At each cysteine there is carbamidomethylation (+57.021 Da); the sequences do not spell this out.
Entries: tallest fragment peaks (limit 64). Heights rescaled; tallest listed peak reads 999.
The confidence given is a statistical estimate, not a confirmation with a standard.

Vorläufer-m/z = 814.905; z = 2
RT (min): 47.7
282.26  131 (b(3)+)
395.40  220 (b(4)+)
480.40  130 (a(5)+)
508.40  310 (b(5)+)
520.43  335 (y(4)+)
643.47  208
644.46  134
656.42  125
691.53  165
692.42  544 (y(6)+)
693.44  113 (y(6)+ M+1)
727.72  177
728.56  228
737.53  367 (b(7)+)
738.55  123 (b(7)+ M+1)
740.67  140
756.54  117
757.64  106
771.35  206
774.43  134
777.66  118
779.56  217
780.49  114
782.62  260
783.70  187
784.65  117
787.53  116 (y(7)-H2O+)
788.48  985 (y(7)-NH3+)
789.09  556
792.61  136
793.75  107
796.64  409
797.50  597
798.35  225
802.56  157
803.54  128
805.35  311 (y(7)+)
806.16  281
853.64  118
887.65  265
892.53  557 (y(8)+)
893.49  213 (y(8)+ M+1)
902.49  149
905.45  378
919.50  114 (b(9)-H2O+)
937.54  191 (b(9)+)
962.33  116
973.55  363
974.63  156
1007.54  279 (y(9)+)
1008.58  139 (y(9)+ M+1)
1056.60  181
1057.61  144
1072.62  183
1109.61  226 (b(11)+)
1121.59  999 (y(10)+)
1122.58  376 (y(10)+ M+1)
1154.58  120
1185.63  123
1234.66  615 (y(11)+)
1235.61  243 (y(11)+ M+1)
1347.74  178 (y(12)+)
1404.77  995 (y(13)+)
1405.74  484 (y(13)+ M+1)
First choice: SHGLINDSIGDMLTR, secure
Molecular formula: C67H113N21O24S
Theoretical neutral mass: 1627.7988 Da
Intensity explained: 55%
Bond coverage: 9 of 14
Protein match: Small ribosomal subunit protein uS8c (rps8, P59775)
Protein positions: 3-17
Taxon: Chlamydomonas reinhardtii

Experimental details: The sample analysed here came from Chlamydomonas reinhardtii. Conditions of this sample: run type: fraction series; material: whole cells; fraction: 50. Protein digestion was performed with trypsin. Peptide fragmentation: CID. Fragment masses are of low resolution, good to about 0.5 m/z.